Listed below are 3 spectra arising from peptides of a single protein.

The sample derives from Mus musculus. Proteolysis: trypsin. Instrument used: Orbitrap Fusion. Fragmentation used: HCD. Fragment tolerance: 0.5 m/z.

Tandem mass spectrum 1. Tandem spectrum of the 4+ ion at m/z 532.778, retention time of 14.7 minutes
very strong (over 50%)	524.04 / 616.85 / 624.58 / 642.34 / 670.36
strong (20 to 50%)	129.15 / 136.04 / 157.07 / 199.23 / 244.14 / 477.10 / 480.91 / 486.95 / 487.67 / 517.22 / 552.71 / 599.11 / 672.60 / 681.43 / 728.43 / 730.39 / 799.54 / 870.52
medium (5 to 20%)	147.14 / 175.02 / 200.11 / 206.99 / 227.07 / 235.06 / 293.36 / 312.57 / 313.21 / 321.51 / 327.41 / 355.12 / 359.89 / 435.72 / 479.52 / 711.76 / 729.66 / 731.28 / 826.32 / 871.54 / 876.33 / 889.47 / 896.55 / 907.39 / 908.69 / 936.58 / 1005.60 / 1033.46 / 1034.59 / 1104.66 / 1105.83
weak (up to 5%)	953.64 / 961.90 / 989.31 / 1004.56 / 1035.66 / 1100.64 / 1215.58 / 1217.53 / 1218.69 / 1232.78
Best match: LQRGGSAPEGAAYAAPRGSSPK
Confidence: almost certain, 99%
Peaks accounted for: y(1)-H2O (129.15) | Imm-Y (136.04) | y(1) (147.14) | y(2)-NH3 (227.07) | y(2) (244.14) | y(3)-H2O (313.21) | y(9)++ (435.72) | y(15)+++ (486.95) | y(10)++ (517.22) | y(11)++ (552.71) | y(13)++ (616.85) | a(7) (642.34) | b(7) (670.36) | y(21)+++ or y(14)-H2O++ (672.60) | y(14)++ (681.43) | y(7) (728.43) | y(8) (799.54) | y(9) (870.52) | y(9) M+1 (871.54) | b(9) (896.55) | b(10)-NH3 (936.58) | b(10) (953.64) | y(10) (1033.46) | y(10) M+1 (1034.59) | y(11) (1104.66) | y(13)-NH3 (1215.58) | y(13) (1232.78)

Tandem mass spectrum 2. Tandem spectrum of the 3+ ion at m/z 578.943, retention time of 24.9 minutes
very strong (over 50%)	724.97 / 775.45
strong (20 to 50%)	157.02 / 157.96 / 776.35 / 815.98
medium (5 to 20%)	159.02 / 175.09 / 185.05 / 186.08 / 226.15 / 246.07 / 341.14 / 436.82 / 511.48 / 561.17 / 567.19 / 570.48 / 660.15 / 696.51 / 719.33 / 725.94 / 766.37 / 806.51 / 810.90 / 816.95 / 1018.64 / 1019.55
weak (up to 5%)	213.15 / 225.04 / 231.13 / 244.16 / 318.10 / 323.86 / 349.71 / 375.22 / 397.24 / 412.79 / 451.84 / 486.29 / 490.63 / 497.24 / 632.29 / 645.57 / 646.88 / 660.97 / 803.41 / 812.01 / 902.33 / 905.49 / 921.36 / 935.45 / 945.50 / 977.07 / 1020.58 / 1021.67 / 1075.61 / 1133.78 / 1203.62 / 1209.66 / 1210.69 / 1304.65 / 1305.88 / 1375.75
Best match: NATGCLRNVSSAGEEAR
Confidence: almost certain, 99%
Peaks accounted for: y(1)-H2O (157.02) | a(2) or y(1)-NH3 (157.96) | y(1) (175.09) | b(2) (186.08) | y(2) (246.07) | y(3) (375.22) | y(4)-H2O (486.29) | y(5) (561.17) | y(6) (632.29) | y(13)++ (696.51) | y(7) (719.33) | y(14)++ (724.97) | y(15)-H2O++ (766.37) | y(15)++ (775.45) | y(8) (806.51) | y(16)++ (810.90) | y(9) (905.49) | y(10) (1019.55) | y(10) M+1 (1020.58)

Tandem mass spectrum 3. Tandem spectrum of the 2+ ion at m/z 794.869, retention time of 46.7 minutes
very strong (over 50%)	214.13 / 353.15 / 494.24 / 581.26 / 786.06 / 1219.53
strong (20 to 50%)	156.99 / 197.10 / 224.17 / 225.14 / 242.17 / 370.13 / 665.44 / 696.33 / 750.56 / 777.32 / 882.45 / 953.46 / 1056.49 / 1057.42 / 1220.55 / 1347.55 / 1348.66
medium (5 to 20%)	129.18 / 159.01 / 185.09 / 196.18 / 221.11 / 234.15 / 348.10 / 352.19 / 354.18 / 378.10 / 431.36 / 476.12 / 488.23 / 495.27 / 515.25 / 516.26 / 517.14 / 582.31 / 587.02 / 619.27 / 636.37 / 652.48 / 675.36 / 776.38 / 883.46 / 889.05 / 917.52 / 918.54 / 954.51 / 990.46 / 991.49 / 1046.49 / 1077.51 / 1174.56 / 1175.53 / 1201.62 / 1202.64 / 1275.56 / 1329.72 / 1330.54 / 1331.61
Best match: QLQYCASVDSPYSK
Confidence: almost certain, 99%
Peaks accounted for: y(1)-H2O (129.18) | a(2) (214.13) | b(2)-H2O (224.17) | y(2) (234.15) | b(2) (242.17) | b(3)-H2O (352.19) | b(3)-NH3 (353.15) | b(3)-NH3 M+1 (354.18) | b(3) (370.13) | y(4)-H2O (476.12) | y(4) (494.24) | y(4) M+1 (495.27) | b(4)-H2O (515.25) | b(4)-NH3 (516.26) | y(5) (581.26) | y(5) M+1 (582.31) | b(5)-NH3 (619.27) | b(5) (636.37) | y(12)-H2O++ (665.44) | y(6) (696.33) | b(7)-H2O (776.38) | b(7)-NH3 (777.32) | p-H2O++ (786.06) | y(8) (882.45) | y(8) M+1 (883.46) | y(9) (953.46) | y(9) M+1 (954.51) | b(9)-H2O (990.46) | b(9)-NH3 (991.49) | y(10) (1056.49) | y(10) M+1 (1057.42) | b(10)-H2O (1077.51) | b(11)-H2O (1174.56) | y(11) (1219.53) | y(11) M+1 (1220.55) | y(12)-H2O (1329.72) | y(12)-NH3 (1330.54) | y(12) (1347.55) | y(12) M+1 (1348.66)

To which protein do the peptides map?
Catenin delta-2 (Ctnnd2, O35927).

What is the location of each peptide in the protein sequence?
LQRGGSAPEGAAYAAPRGSSPK (277-298), QLQYCASVDSPYSK (502-515), NATGCLRNVSSAGEEAR (711-727).

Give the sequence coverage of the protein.
53 of its 1247 residues (4%).